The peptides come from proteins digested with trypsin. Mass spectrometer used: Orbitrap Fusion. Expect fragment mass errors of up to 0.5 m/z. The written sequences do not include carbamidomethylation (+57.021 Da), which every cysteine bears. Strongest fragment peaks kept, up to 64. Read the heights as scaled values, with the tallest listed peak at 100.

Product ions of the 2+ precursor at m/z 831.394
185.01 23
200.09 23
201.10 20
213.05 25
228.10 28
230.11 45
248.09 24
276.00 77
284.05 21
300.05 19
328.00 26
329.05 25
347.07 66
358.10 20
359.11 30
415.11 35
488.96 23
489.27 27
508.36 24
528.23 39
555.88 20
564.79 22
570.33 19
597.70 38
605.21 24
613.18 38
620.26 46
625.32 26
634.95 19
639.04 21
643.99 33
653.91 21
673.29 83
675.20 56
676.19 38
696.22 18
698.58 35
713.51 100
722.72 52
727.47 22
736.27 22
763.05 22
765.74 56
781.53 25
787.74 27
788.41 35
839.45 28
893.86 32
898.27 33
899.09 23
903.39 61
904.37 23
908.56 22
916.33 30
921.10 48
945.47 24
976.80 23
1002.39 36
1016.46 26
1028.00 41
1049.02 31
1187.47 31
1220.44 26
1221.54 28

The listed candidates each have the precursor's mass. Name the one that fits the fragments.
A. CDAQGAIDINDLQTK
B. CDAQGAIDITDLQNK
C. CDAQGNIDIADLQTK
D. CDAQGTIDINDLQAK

C, that is, CDAQGNIDIADLQTK. Matching the b and y ions to the spectrum gives 5 for A, 3 for B, 10 for C and 4 for D.

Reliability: very high
Peak identities: b(2) = 276.00; b(3) = 347.07; y(8) = 903.39; y(6) = 675.20; y(7) = 788.41; y(11) = 1187.47; y(3)-17 = 359.11; y(4) = 489.27; y(9) = 1016.46; y(2) = 248.09; y(8) iso1 = 904.37; y(3)-18 = 358.10